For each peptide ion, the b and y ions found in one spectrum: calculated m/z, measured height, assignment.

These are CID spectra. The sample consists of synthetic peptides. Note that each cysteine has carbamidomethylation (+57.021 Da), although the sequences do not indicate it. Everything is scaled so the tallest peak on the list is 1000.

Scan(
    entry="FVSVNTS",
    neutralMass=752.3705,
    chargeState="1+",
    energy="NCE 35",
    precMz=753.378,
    mzs=[648.335, 547.287, 507.241, 433.245, 321.140, 420.209, 247.144, 334.176, 606.309],
    intensities=[1000, 901, 578, 268, 183, 141, 113, 113, 70],
    label=["b6", "b5", "y5", "b4", "y3", "y4", "b2", "b3", "y6"]
)

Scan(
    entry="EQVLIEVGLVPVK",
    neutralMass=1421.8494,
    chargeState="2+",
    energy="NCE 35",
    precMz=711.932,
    mzs=[343.234, 1080.630, 840.519, 953.603, 612.408, 442.302, 981.562, 1066.687, 811.456, 1165.755, 555.386, 583.345, 868.477, 1276.751, 357.177, 470.261, 258.108, 533.847, 647.411, 246.181, 420.763],
    intensities=[1000, 890, 860, 490, 450, 410, 340, 270, 180, 180, 160, 150, 100, 100, 60, 60, 40, 30, 30, 20, 10],
    label=["y3", "b10", "y8", "y9", "y6", "y4", "b9", "y10", "b7", "y11", "y5", "b5", "b8", "b12", "b3", "b4", "b2", "y10++", "y12++", "y2", "y8++"]
)

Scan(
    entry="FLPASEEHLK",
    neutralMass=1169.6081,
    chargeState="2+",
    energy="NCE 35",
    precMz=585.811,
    mzs=[455.735, 910.463, 911.426, 742.373, 261.160, 813.410],
    intensities=[1000, 220, 70, 40, 30, 10],
    label=["y8++", "y8", "b8", "y6", "b2", "y7"]
)

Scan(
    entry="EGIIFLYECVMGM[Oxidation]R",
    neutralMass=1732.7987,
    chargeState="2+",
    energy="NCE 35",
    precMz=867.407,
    mzs=[836.455, 1061.421, 898.358, 1174.505, 769.315, 1355.637, 1321.574, 717.833, 802.885, 379.176, 510.216, 673.392, 1224.597, 609.285, 560.308, 774.375, 965.498, 1559.694, 413.239, 661.291, 1125.529, 300.155, 531.214, 1434.658, 1604.763, 322.154, 587.756, 1412.659, 449.683],
    intensities=[1000, 692, 431, 354, 323, 292, 277, 246, 231, 215, 215, 200, 185, 169, 138, 138, 123, 92, 77, 77, 62, 46, 46, 46, 46, 31, 31, 31, 15],
    label=["b7", "y8", "y7", "y9", "y6", "b11", "y10", "y11++", "y13++", "y3", "y4", "b6", "b10", "y5", "b5", "y12++", "b8", "b13", "b4", "y10++", "b9", "b3", "y8++", "y11", "y13", "y2", "y9++", "b12", "y7++"]
)

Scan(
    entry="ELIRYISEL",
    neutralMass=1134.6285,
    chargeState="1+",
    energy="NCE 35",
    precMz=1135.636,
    mzs=[1004.541, 1006.593, 512.319, 893.509, 875.499, 675.382, 780.425, 788.466, 624.324],
    intensities=[1000, 500, 180, 120, 100, 70, 60, 60, 20],
    label=["b8", "y8", "b4", "y7", "b7", "b5", "y6", "b6", "y5"]
)

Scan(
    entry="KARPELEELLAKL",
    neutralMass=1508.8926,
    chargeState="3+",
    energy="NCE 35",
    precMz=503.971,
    mzs=[691.406, 590.340, 625.859, 689.906, 444.318, 582.336, 533.798, 557.402, 331.234, 477.256, 686.445, 260.197, 412.735, 200.139, 577.837, 464.789, 655.888, 815.487, 824.462, 227.150, 348.214, 408.247, 529.311, 695.420, 279.205, 356.240, 453.293, 291.672, 343.726, 928.571, 953.505, 1066.589, 1250.710, 1179.673],
    intensities=[1000, 945, 854, 727, 545, 436, 418, 382, 345, 345, 345, 327, 291, 255, 109, 91, 91, 91, 91, 73, 73, 73, 73, 73, 55, 55, 55, 36, 36, 36, 36, 36, 36, 18],
    label=["y12++", "b10++", "b11++", "b12++", "y4", "b5", "b9++", "y5", "y3", "b8++", "y6", "y2", "b7++", "b2", "y10++", "y8++", "y11++", "y7", "b7", "b4++", "b6++", "y7++", "y9++", "b6", "y5++", "b3", "b4", "b5++", "y6++", "y8", "b8", "b9", "b11", "b10"]
)

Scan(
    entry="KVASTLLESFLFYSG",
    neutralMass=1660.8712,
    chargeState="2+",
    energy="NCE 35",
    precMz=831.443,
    mzs=[1336.751, 1189.683, 750.411, 842.498, 713.456, 1076.599, 600.372, 949.430, 929.530, 1062.514, 326.135, 793.927, 473.203, 586.287, 668.879, 733.356, 820.388, 1499.814, 1175.598, 487.287, 1363.678, 386.240, 595.345, 1276.646, 1434.715, 299.208, 538.803],
    intensities=[1000, 810, 590, 540, 510, 310, 300, 290, 240, 240, 230, 220, 160, 160, 160, 150, 80, 80, 50, 40, 40, 30, 30, 30, 30, 20, 20],
    label=["b12", "b11", "b13++", "b8", "b7", "b10", "b6", "y8", "b9", "y9", "y3", "b14++", "y4", "y5", "b12++", "y6", "y7", "b13", "y10", "b5", "y12", "b4", "b11++", "y11", "y13", "b3", "b10++"]
)

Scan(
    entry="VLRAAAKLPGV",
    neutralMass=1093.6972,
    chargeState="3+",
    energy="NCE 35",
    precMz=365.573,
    mzs=[498.322, 489.316, 441.780, 292.692, 584.377, 185.134, 460.806, 412.279, 256.171, 513.340, 440.298, 118.086, 272.160, 511.335, 175.108, 213.160, 328.211, 582.372, 291.690, 355.737, 385.245, 369.261, 655.414],
    intensities=[1000, 780, 390, 120, 120, 100, 100, 90, 80, 80, 60, 50, 50, 50, 40, 40, 40, 40, 30, 20, 20, 10, 10],
    label=["y10++", "b10++", "y9++", "y6++", "y6", "b3++", "b9++", "b8++", "b5++", "y5", "b4", "y1", "y3", "b5", "y2", "b2", "y7++", "b6", "b6++", "b7++", "y4", "b3", "y7"]
)